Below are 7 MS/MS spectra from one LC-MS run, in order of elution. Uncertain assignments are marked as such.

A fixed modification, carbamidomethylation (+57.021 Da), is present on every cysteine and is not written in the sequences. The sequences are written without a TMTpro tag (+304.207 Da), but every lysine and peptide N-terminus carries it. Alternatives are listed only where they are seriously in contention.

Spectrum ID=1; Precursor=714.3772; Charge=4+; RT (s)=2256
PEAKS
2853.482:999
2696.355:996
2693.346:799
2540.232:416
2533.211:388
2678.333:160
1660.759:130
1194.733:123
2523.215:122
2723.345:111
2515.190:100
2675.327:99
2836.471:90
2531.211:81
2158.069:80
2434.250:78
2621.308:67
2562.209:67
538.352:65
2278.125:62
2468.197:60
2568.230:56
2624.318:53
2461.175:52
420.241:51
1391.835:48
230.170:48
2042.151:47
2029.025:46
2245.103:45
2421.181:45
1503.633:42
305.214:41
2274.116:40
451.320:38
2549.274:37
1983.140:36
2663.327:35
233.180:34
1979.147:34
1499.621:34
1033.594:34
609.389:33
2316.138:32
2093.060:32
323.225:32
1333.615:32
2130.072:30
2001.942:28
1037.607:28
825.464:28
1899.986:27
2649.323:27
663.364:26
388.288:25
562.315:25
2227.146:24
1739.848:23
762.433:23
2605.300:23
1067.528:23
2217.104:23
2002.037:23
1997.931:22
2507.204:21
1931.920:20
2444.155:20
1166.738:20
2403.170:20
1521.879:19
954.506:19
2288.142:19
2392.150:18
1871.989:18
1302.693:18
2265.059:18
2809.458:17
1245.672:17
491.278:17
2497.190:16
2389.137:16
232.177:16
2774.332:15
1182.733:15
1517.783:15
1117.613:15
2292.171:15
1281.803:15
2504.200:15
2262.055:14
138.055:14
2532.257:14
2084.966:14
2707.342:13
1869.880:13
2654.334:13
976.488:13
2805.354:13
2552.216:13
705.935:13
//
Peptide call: DAATVKPTENNEEESASK + a sodium ion in place of a proton (+21.982 Da) (site open)
Conf.: tentative, 40%
Interpreted peaks:
y1 451.320
y2 538.352
y3 609.389
y5 825.464
y6 976.488
y9 1333.615
y12 1660.759
y13 2093.060
b1 420.241
b2 491.278
b3 562.315
b4 663.364
b5 762.433
b6 1194.733
b9 1521.879
a6 1166.738
intact tag 305.214

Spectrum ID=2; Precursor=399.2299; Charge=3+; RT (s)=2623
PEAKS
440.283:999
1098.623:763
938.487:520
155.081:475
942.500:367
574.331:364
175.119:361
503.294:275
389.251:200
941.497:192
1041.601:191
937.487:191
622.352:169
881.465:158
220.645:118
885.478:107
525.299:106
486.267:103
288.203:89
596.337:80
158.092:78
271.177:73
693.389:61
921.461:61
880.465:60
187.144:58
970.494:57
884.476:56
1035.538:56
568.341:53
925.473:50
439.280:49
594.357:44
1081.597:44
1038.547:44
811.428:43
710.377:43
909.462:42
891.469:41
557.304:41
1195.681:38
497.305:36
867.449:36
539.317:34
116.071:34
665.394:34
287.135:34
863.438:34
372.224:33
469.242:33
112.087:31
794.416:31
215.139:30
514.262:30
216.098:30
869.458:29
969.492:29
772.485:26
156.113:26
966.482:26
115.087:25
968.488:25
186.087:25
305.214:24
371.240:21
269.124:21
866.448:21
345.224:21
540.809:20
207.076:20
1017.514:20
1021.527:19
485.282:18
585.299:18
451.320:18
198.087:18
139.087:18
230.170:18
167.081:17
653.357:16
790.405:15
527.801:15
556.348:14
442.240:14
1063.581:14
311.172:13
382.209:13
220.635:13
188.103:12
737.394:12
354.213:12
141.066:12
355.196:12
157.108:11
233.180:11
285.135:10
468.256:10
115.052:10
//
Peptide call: PGYANTLR
Conf.: firm, 99%
Interpreted peaks:
y1 175.119
y2 288.203
y3 389.251
y4 503.294
y5 574.331
y6 737.394
y7 794.416
b3 622.352
b4 693.389
y1-H2O 157.108
y1-NH3 158.092
y2-NH3 271.177
y3-H2O 371.240
y3-NH3 372.224
y4-H2O 485.282
y4-NH3 486.267
y5-NH3 557.304
b5-NH3 790.405
a3 594.357
a4 665.394
p 1195.681
internal ANT-H2O 269.124
internal ANT 287.135
R-NH3 immonium 112.087
intact tag 305.214

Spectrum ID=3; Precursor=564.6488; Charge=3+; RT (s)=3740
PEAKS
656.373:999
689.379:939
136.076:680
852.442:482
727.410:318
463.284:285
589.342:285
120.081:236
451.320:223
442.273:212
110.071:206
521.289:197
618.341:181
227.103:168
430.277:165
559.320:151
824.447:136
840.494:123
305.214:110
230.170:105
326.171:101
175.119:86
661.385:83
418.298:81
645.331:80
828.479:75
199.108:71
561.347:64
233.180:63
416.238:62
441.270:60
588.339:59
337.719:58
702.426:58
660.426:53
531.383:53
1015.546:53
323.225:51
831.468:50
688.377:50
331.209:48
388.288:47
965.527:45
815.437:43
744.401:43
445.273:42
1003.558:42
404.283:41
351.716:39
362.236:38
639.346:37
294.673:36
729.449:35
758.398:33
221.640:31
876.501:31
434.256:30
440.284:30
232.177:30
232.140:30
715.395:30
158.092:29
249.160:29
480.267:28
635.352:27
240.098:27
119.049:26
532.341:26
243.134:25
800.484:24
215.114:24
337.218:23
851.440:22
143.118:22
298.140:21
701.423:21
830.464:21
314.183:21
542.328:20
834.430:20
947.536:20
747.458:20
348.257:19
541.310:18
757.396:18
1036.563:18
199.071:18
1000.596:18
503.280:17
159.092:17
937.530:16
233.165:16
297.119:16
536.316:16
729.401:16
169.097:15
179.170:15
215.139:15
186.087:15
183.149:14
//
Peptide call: GTPEYLAPEVVGR
Conf.: firm, 99%
Interpreted peaks:
y1 175.119
y2 232.140
y3 331.209
y4 430.277
y5 559.320
y6 656.373
y7 727.410
y8 840.494
y9 1003.558
b1 362.236
b2 463.284
b4 689.379
b5 852.442
b6 965.527
b7 1036.563
y1-NH3 158.092
y2-NH3 215.114
y3-NH3 314.183
y5-H2O 541.310
y6-NH3 639.346
b2-H2O 445.273
b3-H2O 542.328
b5-H2O 834.430
a3 532.341
a4 661.385
a5 824.447
a6 937.530
internal AP 169.097
internal TP 199.108
internal PE 227.103
internal APE 298.140
internal PEV 326.171
Y immonium 136.076
intact tag 305.214

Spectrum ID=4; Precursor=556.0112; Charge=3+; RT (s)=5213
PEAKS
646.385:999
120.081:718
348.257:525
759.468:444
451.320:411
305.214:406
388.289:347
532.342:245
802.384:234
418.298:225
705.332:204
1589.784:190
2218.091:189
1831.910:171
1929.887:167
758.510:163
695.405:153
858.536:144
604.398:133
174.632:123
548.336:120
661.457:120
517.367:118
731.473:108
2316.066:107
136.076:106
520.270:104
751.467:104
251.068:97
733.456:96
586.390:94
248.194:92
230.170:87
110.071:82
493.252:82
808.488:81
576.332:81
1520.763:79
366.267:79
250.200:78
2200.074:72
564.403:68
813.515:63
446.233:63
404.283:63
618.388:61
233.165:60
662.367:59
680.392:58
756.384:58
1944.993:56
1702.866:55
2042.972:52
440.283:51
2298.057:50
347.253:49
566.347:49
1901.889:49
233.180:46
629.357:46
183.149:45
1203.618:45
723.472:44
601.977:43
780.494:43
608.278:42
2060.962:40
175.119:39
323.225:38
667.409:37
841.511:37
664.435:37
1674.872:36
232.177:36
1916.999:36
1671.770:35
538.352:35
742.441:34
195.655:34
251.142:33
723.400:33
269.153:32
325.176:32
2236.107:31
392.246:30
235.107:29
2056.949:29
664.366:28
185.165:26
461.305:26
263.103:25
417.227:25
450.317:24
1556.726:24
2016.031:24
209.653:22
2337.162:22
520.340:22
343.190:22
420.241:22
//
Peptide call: LNNLVLFD[-18.0106]K
Conf.: good, 85%
Interpreted peaks:
y1 451.320
y2 548.336
y3 695.405
y4 808.488
b1 418.298
b2 532.342
b3 646.385
b4 759.468
b5 858.536
b3-NH3 629.357
b4-NH3 742.441
b5-NH3 841.511
a3 618.388
a4 731.473
F immonium 120.081
intact tag 305.214

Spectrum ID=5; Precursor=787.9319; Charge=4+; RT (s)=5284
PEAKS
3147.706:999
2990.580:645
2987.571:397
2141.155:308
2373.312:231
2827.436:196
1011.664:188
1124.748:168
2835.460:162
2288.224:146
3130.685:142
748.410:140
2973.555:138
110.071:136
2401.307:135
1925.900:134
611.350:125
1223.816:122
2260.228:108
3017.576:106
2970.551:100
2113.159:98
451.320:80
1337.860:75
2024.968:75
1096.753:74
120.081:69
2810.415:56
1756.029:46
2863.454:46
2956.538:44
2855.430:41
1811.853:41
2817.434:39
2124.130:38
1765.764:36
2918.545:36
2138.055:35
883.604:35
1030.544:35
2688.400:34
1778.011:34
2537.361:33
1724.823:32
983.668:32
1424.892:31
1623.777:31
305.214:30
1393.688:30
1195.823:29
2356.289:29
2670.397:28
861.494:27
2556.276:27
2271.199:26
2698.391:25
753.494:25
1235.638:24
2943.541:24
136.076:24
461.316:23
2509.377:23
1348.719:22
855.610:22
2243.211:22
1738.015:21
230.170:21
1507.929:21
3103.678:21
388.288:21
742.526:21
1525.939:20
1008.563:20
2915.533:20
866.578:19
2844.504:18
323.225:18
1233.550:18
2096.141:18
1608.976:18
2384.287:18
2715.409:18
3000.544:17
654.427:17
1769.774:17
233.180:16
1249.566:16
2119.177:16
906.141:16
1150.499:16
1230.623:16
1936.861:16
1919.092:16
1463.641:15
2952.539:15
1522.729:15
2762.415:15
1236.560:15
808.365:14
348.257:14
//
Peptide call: RPLVLQLVNSTTEYAEFLHCK plus a sodium ion in place of a proton (+21.982 Da), site not determined
Conf.: good, 90%
Interpreted peaks:
y1 451.320
y2 611.350
y3 748.410
y4 861.494
y5 1008.563
y7 1230.623
y8 1393.688
y9 1522.729
y10 1623.777
y11 1724.823
y12 1811.853
y13 1925.900
y14 2024.968
y15 2138.055
y20 2688.400
b1 461.316
b5 883.604
b6 1011.664
b7 1124.748
b8 1223.816
b9 1337.860
b10 1424.892
b11 1525.939
b13 1756.029
b14 1919.092
b16 2141.155
b17 2288.224
b18 2401.307
b20 2698.391
y20-H2O 2670.397
b3-NH3 654.427
b4-NH3 753.494
b5-NH3 866.578
b11-H2O 1507.929
b12-H2O 1608.976
b13-H2O 1738.015
b16-NH3 2124.130
b17-NH3 2271.199
b18-NH3 2384.287
a5 855.610
a6 983.668
a7 1096.753
a8 1195.823
a16 2113.159
a17 2260.228
a18 2373.312
H immonium 110.071
F immonium 120.081
Y immonium 136.076
intact tag 305.214

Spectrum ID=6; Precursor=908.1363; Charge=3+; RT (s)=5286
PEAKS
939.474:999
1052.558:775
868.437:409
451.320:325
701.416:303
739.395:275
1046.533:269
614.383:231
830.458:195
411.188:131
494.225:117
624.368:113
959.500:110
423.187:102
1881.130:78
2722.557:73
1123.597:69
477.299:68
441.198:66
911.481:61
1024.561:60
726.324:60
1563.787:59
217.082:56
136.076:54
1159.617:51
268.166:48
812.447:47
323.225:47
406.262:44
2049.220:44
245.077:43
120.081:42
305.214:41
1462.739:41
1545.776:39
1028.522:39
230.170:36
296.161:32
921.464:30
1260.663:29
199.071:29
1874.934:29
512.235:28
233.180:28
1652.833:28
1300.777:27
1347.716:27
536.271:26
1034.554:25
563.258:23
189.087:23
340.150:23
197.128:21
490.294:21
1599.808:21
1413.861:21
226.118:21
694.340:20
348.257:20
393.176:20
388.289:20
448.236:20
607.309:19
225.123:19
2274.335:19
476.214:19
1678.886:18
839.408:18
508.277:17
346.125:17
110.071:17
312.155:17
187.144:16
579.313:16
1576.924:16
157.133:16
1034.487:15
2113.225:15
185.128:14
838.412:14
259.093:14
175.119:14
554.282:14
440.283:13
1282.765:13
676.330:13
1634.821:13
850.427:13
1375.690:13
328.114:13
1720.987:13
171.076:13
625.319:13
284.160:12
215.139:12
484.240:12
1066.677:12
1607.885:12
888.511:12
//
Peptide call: TAFDEAIAE[-18.0106]LDTLSEESYK
Conf.: good, 85%
Interpreted peaks:
y1 451.320
y2 614.383
y3 701.416
y4 830.458
y5 959.500
y6 1046.533
y7 1159.617
y8 1260.663
y9 1375.690
y11 1599.808
b1 406.262
b2 477.299
b3 624.368
b4 739.395
b5 868.437
b6 939.474
b7 1052.558
b8 1123.597
b10 1347.716
b11 1462.739
b12 1563.787
y4-H2O 812.447
y6-H2O 1028.522
y12-H2O 1652.833
b5-H2O 850.427
b6-H2O 921.464
b7-H2O 1034.554
b12-H2O 1545.776
b15-H2O 1874.934
a6 911.481
a7 1024.561
internal AI-CO 157.133
internal AI 185.128
internal TL-CO 187.144
internal DT-CO 189.087
internal E[-18.0106]L-CO 197.128
internal DT-H2O 199.071
internal TL 215.139
internal DT 217.082
internal E[-18.0106]L 225.123
internal DE 245.077
internal EE 259.093
internal IAE[-18.0106] 296.161
internal SEE-H2O 328.114
internal E[-18.0106]LD 340.150
internal SEE 346.125
internal AE[-18.0106]LD 411.188
internal E[-18.0106]LDT 441.198
F immonium 120.081
Y immonium 136.076
intact tag 305.214

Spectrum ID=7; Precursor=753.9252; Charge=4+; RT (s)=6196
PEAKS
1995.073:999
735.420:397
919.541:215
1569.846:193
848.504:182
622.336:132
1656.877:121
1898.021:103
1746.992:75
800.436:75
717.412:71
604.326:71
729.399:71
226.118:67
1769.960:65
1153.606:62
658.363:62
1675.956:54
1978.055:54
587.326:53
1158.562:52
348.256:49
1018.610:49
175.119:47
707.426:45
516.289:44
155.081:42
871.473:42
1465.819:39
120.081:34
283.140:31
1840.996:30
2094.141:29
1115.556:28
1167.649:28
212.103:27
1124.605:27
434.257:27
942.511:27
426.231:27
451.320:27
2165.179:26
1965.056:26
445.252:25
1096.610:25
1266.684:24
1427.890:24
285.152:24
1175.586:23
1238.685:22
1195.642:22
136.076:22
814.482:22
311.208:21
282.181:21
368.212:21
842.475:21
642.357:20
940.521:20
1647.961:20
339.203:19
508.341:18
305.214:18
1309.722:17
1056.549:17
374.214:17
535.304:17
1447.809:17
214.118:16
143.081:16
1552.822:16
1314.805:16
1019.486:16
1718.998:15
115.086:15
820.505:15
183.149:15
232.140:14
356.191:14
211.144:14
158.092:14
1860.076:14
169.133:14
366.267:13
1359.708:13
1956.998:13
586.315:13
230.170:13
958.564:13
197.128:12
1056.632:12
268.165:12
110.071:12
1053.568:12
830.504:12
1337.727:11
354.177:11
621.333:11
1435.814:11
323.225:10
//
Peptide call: not identified

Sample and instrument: The material is from Rattus norvegicus. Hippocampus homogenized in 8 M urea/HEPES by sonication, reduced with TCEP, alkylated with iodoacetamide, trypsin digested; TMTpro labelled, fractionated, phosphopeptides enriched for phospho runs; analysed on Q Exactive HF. Conditions of this sample: material: hippocampus; time: aged (70 weeks old at start); tmt mix: ethanol gavage and water gavage rats; fraction: 18. Protease: trypsin. The measurements were made on Q Exactive HF.